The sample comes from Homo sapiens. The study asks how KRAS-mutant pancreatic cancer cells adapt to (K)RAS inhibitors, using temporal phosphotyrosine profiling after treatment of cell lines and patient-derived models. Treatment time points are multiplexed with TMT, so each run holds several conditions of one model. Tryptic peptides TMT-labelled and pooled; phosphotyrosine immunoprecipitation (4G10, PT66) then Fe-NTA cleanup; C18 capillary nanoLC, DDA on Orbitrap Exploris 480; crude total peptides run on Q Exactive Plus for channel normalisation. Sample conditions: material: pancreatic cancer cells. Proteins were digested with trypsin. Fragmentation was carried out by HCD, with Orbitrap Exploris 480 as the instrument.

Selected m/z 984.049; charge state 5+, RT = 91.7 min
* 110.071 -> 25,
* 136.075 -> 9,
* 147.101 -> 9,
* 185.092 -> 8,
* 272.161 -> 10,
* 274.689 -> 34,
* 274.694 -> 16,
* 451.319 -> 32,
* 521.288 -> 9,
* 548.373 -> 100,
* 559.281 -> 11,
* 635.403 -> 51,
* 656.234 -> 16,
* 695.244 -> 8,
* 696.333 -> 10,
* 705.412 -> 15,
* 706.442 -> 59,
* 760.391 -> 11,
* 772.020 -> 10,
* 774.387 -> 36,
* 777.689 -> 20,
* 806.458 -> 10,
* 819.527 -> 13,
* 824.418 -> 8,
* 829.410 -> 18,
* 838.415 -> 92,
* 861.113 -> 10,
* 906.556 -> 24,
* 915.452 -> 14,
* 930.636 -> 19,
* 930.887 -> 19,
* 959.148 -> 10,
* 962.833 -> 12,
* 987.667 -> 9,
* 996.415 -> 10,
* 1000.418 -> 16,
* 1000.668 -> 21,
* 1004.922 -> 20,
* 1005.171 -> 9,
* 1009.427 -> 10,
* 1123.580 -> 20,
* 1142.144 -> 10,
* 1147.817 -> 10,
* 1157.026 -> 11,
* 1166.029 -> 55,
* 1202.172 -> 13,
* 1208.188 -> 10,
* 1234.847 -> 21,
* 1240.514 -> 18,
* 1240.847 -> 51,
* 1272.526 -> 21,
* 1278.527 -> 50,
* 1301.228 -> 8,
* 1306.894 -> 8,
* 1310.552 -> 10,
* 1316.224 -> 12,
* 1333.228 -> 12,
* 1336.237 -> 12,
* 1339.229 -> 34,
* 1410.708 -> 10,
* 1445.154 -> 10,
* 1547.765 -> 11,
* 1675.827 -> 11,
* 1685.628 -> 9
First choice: (tmtpro)-ESLATSEM(ox)SAFHQPGPC(cam)EDPSC(cam)LTHGDYY(ph)DNLSLASPK(tmtpro)
Assignment confidence: 0.20
Next best: (tmtpro)-ESLATSEM(ox)SAFHQPGPC(cam)EDPSC(cam)LTHGDY(ph)YDNLSLASPK(tmtpro) 0.20; (tmtpro)-ESLATS(ph)EM(ox)SAFHQPGPC(cam)EDPSC(cam)LTHGDYYDNLSLASPK(tmtpro) 0.15
Too few site-determining ions to place the modification firmly.
Neutral mass: 4915.209 Da
Interpreted peaks for the leading candidate: y2 = 548.37; y4 = 706.44; y3 = 635.40; y2++ = 274.69; y1 = 451.32; immonium H = 110.07; y6 = 906.56; internal PGPC(cam)ED = 656.23; b4 = 705.41; y5 = 819.53; b13-CH4SO = 1675.83; b12-CH4SO = 1547.77; b5 = 806.46; internal SLA = 272.16; b11-CH4SO = 1410.71; b2 = 521.29; immonium Y = 136.08